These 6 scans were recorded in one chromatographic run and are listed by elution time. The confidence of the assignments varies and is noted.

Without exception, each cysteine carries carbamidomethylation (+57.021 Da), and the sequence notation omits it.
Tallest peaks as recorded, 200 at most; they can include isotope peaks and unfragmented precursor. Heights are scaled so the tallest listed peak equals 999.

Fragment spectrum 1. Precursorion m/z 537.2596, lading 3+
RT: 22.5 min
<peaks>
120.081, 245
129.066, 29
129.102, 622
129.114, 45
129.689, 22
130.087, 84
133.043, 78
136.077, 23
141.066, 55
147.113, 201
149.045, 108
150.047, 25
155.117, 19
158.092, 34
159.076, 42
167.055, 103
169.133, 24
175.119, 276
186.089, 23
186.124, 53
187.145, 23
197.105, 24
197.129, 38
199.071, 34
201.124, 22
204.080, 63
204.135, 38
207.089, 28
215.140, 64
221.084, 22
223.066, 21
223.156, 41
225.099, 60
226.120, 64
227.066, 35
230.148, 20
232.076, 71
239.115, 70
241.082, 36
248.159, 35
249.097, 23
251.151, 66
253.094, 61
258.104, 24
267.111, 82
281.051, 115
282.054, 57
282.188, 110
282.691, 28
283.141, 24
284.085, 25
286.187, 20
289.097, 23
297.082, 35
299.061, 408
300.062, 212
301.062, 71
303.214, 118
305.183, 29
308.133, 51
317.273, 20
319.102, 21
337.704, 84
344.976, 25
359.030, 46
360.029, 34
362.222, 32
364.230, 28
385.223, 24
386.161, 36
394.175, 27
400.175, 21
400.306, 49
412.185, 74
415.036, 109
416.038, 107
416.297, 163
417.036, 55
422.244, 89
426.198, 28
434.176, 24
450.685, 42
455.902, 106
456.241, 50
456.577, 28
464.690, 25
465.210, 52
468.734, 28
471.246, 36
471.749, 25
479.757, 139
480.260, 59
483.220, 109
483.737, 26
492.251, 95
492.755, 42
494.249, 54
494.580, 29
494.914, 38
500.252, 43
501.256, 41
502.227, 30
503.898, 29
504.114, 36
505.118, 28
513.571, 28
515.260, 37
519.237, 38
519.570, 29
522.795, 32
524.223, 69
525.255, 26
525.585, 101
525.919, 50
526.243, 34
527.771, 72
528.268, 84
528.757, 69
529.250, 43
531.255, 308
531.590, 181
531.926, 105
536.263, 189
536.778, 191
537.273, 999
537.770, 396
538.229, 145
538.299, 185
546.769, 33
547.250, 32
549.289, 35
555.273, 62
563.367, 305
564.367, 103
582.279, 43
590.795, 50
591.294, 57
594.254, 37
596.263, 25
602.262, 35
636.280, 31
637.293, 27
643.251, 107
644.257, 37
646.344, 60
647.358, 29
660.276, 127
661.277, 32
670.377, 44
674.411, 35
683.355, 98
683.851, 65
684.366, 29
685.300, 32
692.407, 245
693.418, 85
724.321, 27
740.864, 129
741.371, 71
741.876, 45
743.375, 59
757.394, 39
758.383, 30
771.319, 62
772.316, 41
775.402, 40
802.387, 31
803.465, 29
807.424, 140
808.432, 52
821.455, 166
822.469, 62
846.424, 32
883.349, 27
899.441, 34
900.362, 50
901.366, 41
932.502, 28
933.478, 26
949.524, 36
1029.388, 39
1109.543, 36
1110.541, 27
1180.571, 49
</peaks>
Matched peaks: 120.081 (imm F), 129.114 (imm R), 133.043 (imm C(cam)), 158.092 (y1-NH3), 175.119 (y1), 207.089 (b4-NH3^2), 227.066 (b2-H2O), 282.188 (y4^2), 282.691 (y4^2 13C), 284.085 (b3-H2O), 286.187 (y2-NH3), 303.214 (y2), 337.704 (y5-H2O^2), 386.161 (b7-H2O^2), 412.185 (b4-H2O), 416.297 (y3), 450.685 (b8-H2O^2), 455.902 (y11^3), 456.241 (y11^3 13C), 456.577 (y11^3 13C2), 483.220 (b5-H2O), 494.249 (y12^3), 494.580 (y12^3 13C), 494.914 (y12^3 13C2), 531.255 (precursor-H2O^3), 531.590 (precursor-H2O^3 13C), 531.926 (precursor-H2O^3 13C2), 546.769 (y8-NH3^2), 555.273 (y8^2), 563.367 (y4), 564.367 (y4 13C), 582.279 (y9-NH3^2), 590.795 (y9^2), 591.294 (y9^2 13C), 643.251 (b6-H2O), 644.257 (b6-H2O 13C), 674.411 (y5-H2O), 683.355 (y11^2), 683.851 (y11^2 13C), 692.407 (y5), 740.864 (y12^2), 741.371 (y12^2 13C), 741.876 (y12^2 13C2), 771.319 (b7-H2O), 772.316 (b7-H2O 13C), 821.455 (y6), 900.362 (b8-H2O), 901.366 (b8-H2O 13C), 932.502 (y7-NH3), 949.524 (y7), 1029.388 (b9-H2O), 1109.543 (y8), 1110.541 (y8 13C), 1180.571 (y9)
Sequences that fit:
1. EN[Deamidated]GKACQEEFIKR (confidence 90%)
Cleavages seen: 11 of 12

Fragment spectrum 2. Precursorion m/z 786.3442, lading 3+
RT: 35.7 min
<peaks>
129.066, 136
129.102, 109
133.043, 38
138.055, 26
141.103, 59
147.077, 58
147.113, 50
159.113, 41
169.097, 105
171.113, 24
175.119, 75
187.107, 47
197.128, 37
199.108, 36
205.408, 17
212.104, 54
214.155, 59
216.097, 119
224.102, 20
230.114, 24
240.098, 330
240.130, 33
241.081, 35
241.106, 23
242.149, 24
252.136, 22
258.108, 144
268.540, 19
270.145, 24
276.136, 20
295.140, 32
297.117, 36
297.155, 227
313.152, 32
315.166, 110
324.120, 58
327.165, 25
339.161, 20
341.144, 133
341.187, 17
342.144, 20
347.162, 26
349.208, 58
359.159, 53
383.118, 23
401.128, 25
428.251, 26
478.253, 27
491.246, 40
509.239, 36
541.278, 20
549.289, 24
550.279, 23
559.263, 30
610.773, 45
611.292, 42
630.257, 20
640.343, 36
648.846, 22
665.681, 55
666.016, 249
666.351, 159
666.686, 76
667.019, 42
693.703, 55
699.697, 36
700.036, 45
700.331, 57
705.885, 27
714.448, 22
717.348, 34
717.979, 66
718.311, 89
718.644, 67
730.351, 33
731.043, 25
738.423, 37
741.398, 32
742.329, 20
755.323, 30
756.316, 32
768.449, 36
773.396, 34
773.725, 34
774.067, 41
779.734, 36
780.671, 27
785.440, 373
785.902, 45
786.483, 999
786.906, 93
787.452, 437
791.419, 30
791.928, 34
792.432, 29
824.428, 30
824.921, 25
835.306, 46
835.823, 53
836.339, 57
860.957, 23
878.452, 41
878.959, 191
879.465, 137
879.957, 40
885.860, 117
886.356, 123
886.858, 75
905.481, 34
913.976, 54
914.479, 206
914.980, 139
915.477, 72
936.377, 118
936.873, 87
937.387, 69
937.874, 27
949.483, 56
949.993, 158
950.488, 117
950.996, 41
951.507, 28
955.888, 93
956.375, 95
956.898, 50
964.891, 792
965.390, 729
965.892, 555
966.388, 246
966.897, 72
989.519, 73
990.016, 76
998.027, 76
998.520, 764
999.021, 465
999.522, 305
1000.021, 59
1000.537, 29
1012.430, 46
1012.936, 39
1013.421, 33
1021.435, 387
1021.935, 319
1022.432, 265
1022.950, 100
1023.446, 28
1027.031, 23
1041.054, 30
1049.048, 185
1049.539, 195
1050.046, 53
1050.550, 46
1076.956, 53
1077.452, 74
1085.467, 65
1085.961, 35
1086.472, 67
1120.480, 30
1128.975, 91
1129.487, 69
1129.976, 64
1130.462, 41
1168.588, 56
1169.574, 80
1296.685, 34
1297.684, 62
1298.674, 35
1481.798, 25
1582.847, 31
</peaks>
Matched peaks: 133.043 (imm C(cam)), 159.113 (a2), 169.097 (b2-H2O), 175.119 (y1), 187.107 (b2), 297.155 (b3-H2O), 315.166 (b3), 428.251 (b4), 491.246 (y3), 610.773 (y9^2), 700.331 (y5-NH3), 717.348 (y5), 755.323 (y11^2), 885.860 (y13^2), 886.356 (y13^2 13C), 886.858 (y13^2 13C2), 936.377 (y14^2), 936.873 (y14^2 13C), 955.888 (y15-H2O^2), 956.375 (y15-NH3^2), 964.891 (y15^2), 965.390 (y15^2 13C), 965.892 (y15^2 13C2), 966.388 (y15^2 13C3), 1012.430 (y16-H2O^2), 1012.936 (y16-H2O^2 13C), 1021.435 (y16^2), 1021.935 (y16^2 13C), 1022.432 (y16^2 13C2), 1076.956 (y17-NH3^2), 1077.452 (y17-NH3^2 13C), 1085.467 (y17^2), 1085.961 (y17^2 13C), 1086.472 (y17^2 13C2), 1120.480 (y18-NH3^2), 1128.975 (y18^2)
Sequences that fit:
1. VSQIGTTCCELCTEPECRR at M+1 (confidence 99%)
Cleavages seen: 11 of 18
Protein match: von Willebrand factor (vwf, A0A8C4DJT8)

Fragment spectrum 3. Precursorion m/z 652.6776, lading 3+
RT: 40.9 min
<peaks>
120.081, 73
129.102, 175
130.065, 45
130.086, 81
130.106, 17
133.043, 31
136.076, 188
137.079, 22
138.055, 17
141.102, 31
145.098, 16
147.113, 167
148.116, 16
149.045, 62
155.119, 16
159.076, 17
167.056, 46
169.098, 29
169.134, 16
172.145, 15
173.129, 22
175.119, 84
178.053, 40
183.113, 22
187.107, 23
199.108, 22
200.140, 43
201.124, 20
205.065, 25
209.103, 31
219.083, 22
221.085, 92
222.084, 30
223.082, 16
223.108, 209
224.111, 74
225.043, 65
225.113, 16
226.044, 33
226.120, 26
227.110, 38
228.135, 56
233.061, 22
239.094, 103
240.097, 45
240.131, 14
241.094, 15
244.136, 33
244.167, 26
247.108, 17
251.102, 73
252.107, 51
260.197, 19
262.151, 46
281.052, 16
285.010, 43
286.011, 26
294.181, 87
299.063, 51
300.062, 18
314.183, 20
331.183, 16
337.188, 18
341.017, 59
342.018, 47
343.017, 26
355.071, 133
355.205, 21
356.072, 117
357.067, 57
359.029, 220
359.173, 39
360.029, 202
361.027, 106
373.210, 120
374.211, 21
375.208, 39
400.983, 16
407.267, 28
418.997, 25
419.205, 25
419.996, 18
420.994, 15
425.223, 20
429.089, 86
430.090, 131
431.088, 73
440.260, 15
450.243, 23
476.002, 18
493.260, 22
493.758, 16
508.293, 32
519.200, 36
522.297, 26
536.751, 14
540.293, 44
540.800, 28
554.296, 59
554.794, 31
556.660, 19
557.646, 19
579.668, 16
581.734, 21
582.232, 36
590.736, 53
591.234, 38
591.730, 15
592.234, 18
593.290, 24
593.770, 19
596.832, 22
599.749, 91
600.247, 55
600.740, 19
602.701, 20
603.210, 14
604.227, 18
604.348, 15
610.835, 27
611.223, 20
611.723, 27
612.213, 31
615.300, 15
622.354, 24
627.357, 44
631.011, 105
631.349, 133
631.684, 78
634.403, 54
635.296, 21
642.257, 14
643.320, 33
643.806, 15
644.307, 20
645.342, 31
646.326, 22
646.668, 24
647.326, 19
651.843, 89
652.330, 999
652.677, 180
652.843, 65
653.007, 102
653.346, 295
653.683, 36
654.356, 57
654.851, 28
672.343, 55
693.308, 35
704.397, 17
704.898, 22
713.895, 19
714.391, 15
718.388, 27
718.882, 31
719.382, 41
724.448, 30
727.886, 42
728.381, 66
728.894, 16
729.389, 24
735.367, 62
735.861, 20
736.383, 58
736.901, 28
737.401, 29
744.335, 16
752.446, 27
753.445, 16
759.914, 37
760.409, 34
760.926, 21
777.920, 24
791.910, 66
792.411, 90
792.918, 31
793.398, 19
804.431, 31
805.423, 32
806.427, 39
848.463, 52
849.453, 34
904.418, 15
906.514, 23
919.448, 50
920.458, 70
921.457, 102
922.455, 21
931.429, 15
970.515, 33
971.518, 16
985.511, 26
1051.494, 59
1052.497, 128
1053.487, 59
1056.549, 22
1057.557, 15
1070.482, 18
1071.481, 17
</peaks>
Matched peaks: 120.081 (imm F), 129.102 (y1-H2O), 130.086 (y1-NH3), 130.106 (y1-H2O 13C), 147.113 (y1), 148.116 (y1 13C), 187.107 (y3^2), 227.110 (b2-NH3), 244.136 (b2), 355.205 (y3-H2O), 373.210 (y3), 374.211 (y3 13C), 440.260 (b4), 450.243 (b8^2), 493.260 (y8^2), 493.758 (y8^2 13C), 522.297 (b5-NH3), 554.296 (b10^2), 554.794 (b10^2 13C), 593.290 (y10-H2O^2), 610.835 (b11^2), 631.011 (precursor-CH4SO^3), 631.349 (precursor-CH4SO^3 13C), 631.684 (precursor-CH4SO^3 13C2), 643.320 (y11-NH3^2), 645.342 (b12-H2O^2), 646.668 (precursor-NH3^3), 718.882 (b13-H2O^2), 719.382 (b13-NH3^2), 724.448 (a7), 727.886 (b13^2), 735.367 (y6), 752.446 (b7), 753.445 (b7 13C), 791.910 (b14^2), 792.411 (b14^2 13C), 792.918 (b14^2 13C2), 848.463 (y7), 906.514 (b9-CH4SO), 970.515 (b9), 971.518 (b9 13C), 985.511 (y8), 1056.549 (y9), 1057.557 (y9 13C)
Sequences that fit:
1. SRPVVNVM[Oxidation]AHLSFQPEK at M+1 (confidence 99%)
Cleavages seen: 10 of 16

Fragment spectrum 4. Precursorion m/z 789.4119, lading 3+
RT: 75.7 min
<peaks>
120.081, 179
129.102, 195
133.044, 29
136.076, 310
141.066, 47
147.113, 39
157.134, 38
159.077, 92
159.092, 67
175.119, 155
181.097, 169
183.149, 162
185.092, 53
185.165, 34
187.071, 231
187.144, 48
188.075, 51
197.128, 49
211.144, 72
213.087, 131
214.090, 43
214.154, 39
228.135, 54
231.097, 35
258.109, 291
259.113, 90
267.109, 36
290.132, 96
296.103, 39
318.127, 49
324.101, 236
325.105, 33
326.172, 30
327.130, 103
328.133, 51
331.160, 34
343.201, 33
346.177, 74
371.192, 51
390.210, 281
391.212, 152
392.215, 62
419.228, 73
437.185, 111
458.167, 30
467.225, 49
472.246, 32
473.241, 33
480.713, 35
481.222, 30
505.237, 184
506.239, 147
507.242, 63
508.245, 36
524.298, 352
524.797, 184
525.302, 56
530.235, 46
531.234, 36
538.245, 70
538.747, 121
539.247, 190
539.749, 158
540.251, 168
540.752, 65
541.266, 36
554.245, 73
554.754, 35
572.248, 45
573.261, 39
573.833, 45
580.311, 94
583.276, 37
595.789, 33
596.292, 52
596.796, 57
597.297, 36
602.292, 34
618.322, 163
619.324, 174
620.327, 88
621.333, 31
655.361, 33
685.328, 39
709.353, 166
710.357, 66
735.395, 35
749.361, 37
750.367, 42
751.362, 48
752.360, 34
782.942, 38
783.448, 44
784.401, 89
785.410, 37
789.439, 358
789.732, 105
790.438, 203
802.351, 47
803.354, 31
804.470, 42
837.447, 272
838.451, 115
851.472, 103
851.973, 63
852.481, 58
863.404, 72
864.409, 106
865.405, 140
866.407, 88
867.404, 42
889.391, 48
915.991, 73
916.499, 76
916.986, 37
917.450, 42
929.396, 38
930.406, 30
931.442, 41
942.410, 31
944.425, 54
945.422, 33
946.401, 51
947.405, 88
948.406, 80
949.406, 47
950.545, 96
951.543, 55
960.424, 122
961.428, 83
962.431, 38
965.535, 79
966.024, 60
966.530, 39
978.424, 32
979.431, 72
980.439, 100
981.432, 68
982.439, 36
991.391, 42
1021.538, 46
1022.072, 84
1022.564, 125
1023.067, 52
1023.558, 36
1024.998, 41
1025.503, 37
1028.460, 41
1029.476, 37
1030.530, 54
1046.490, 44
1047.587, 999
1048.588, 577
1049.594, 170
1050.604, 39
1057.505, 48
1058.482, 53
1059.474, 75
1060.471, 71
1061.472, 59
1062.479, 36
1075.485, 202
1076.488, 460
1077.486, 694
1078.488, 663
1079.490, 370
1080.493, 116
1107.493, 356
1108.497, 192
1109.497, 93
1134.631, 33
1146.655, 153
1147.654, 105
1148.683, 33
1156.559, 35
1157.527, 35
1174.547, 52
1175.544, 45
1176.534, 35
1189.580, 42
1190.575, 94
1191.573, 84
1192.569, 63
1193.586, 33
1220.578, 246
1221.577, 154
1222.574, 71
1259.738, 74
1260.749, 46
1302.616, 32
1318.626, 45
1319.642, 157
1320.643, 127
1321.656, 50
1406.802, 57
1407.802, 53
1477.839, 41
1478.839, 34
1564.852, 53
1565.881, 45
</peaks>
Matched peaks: nothing assigned
Sequences that fit: unidentified

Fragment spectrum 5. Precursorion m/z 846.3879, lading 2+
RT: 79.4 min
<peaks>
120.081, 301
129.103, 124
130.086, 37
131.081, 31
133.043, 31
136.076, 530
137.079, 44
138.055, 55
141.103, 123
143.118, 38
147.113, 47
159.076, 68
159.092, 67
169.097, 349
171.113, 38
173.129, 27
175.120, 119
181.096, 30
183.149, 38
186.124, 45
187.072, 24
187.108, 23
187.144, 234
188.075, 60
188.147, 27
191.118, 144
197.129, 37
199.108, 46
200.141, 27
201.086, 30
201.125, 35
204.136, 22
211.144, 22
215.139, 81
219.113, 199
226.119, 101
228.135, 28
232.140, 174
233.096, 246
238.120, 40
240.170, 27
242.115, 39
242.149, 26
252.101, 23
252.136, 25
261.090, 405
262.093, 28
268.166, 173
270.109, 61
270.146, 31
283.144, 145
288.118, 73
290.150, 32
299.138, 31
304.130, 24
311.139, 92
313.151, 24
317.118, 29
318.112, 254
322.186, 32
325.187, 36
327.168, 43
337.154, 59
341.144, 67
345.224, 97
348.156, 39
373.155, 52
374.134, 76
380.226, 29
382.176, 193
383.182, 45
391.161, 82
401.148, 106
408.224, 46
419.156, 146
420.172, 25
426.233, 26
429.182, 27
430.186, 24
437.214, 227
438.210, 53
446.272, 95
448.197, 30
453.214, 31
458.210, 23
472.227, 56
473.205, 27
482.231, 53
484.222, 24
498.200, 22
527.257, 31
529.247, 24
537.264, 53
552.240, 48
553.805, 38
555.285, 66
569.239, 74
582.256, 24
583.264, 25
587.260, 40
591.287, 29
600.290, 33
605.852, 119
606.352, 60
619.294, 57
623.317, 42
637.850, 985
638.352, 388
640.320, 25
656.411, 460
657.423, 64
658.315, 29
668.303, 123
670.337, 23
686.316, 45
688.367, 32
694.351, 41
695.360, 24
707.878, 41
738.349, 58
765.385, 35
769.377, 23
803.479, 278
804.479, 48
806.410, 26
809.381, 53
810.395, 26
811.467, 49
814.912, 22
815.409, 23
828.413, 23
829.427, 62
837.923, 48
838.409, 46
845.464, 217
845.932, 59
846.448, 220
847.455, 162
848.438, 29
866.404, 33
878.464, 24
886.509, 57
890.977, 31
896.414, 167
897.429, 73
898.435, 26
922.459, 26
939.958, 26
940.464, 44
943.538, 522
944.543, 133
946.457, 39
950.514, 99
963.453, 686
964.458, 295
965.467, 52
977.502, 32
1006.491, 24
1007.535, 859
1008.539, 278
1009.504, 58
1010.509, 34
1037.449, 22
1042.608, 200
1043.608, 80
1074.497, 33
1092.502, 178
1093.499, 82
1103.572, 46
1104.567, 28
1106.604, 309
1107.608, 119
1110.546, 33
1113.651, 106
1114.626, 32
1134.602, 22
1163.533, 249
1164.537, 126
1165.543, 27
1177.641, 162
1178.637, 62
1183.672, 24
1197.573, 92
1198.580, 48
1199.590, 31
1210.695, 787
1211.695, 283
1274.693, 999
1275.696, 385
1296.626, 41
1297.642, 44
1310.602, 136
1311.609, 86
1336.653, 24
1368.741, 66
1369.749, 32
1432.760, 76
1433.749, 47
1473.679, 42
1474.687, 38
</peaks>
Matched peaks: 120.081 (imm F), 136.076 (imm Y), 137.079 (imm Y 13C), 191.118 (a2), 219.113 (b2), 313.151 (int. PQS), 348.156 (int. FAE), 382.176 (b3), 383.182 (b3 13C), 437.214 (y3), 458.210 (int. FYF), 482.231 (y8^2), 529.247 (b4), 552.240 (y4), 738.349 (y6), 866.404 (y7), 963.453 (y8), 964.458 (y8 13C), 965.467 (y8 13C2), 1092.502 (y9), 1093.499 (y9 13C), 1163.533 (y10), 1164.537 (y10 13C), 1165.543 (y10 13C2), 1310.602 (y11), 1311.609 (y11 13C)
Sequences that fit:
1. AFYFAEPQSVDFRD (confidence 99%)
Cleavages seen: 9 of 13
Protein match: Serpin peptidase inhibitor, clade D (heparin cofactor), member 1 (serpind1, A0A8C4F9N2)

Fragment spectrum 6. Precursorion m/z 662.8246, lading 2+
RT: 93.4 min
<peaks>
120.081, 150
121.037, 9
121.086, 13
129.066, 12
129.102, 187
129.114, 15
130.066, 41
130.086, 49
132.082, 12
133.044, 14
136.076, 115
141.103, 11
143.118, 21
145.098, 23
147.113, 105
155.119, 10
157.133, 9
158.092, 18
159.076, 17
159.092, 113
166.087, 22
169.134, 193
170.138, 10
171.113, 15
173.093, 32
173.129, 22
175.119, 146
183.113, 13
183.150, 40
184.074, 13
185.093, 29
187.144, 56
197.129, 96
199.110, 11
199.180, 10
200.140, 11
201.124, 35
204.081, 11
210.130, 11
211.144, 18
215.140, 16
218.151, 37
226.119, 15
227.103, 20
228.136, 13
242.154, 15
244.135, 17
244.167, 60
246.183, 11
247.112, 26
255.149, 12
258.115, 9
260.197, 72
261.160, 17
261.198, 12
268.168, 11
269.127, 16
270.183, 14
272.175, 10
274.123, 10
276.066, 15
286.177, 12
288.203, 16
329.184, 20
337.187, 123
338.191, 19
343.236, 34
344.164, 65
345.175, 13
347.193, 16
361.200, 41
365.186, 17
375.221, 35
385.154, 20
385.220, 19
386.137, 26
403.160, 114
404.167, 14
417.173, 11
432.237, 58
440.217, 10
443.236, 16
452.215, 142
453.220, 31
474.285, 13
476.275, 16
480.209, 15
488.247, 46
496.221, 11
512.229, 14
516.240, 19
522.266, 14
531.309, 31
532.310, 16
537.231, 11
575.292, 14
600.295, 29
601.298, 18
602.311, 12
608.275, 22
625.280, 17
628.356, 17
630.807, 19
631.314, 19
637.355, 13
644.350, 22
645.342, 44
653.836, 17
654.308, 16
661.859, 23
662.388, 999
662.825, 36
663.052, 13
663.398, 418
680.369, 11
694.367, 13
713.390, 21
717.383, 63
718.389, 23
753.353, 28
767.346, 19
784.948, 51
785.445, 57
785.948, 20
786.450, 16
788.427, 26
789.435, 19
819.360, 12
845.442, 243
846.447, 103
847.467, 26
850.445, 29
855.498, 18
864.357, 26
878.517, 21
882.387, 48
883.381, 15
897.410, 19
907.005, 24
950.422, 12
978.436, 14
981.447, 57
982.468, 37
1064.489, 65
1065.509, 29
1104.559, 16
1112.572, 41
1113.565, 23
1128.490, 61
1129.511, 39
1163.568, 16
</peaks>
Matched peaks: 129.114 (imm R), 158.092 (y1-NH3), 159.092 (imm W), 175.119 (y1), 185.093 (a2), 228.136 (int. GIG), 361.200 (y2), 365.186 (int. PN[Ammonia-loss]GI), 432.237 (y3), 452.215 (a5), 453.220 (a5 13C), 480.209 (b5), 531.309 (y4), 532.310 (y4 13C), 537.231 (b6), 608.275 (b7), 653.836 (precursor-H2O^2), 654.308 (precursor-NH3^2), 662.825 (precursor^2), 717.383 (y5), 718.389 (y5 13C), 788.427 (y6), 789.435 (y6 13C), 845.442 (y7), 846.447 (y7 13C), 1112.572 (y10)
Sequences that fit:
1. DPN[Ammonia-loss]GIGAWVAWR (confidence 70%)

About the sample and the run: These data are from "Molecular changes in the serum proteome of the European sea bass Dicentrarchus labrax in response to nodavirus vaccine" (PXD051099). Source organism: Dicentrarchus labrax. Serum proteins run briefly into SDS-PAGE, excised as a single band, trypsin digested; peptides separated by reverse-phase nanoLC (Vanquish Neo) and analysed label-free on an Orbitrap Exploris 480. Recorded for this sample: material: blood serum. The proteins were cleaved with trypsin. The experiment used Orbitrap Exploris 480 as its mass spectrometer.